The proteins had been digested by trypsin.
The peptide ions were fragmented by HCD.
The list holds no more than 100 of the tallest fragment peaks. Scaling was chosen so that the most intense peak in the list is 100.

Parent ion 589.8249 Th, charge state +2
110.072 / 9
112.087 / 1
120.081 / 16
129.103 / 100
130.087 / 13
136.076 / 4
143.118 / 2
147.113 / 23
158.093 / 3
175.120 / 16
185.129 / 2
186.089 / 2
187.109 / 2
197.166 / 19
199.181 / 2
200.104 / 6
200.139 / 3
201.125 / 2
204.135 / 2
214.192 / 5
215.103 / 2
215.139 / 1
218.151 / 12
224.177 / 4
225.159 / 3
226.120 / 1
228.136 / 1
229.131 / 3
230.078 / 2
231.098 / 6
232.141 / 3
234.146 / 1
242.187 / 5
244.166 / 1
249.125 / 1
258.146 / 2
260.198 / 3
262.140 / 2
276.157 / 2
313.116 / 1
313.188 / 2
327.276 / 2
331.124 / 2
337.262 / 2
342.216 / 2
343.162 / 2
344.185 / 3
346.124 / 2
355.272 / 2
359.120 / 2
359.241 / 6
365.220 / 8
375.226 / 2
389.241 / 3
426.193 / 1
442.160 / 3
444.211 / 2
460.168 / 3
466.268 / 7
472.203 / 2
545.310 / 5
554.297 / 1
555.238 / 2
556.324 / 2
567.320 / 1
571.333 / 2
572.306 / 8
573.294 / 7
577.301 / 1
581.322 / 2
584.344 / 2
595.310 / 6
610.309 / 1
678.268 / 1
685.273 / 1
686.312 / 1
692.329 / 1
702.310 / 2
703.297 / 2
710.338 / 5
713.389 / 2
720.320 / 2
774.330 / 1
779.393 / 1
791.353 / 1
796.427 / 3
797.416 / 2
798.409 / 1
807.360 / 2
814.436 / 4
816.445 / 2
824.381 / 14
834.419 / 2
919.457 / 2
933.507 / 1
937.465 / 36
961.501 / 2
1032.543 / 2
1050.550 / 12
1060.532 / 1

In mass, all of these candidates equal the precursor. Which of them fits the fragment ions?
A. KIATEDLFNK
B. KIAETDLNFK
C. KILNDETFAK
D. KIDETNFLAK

C: KILNDETFAK. Matched b and y ion counts: 5 for A, 5 for B, 16 for C and 7 for D.

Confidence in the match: 0.99
Annotation:
| m/z | ion |
|---|---|
| 120.081 | imm(F) |
| 129.103 | y1-H2O |
| 130.087 | y1-NH3 |
| 147.113 | y1 |
| 200.139 | y2-H2O |
| 201.125 | y2-NH3 |
| 214.192 | a2 |
| 218.151 | y2 |
| 224.177 | b2-H2O |
| 225.159 | b2-NH3 |
| 228.136 | int(LN) |
| 230.078 | int(ND) |
| 231.098 | int(ET) |
| 242.187 | b2 |
| 249.125 | int(TF) |
| 327.276 | a3 |
| 337.262 | b3-H2O |
| 343.162 | int(LND) |
| 346.124 | int(DET) |
| 355.272 | b3 |
| 359.120 | int(NDE) |
| 365.220 | y3 |
| 460.168 | int(NDET) |
| 466.268 | y4 |
| 472.203 | int(LNDE) |
| 567.320 | b5-NH3 |
| 577.301 | y5-H2O |
| 584.344 | b5 |
| 595.310 | y5 |
| 692.329 | y6-H2O |
| 710.338 | y6 |
| 713.389 | b6 |
| 796.427 | b7-H2O |
| 807.360 | y7-NH3 |
| 814.436 | b7 |
| 824.381 | y7 |
| 919.457 | y8-H2O |
| 933.507 | a8 |
| 937.465 | y8 |
| 961.501 | b8 |
| 1032.543 | b9 |
| 1050.550 | y9 |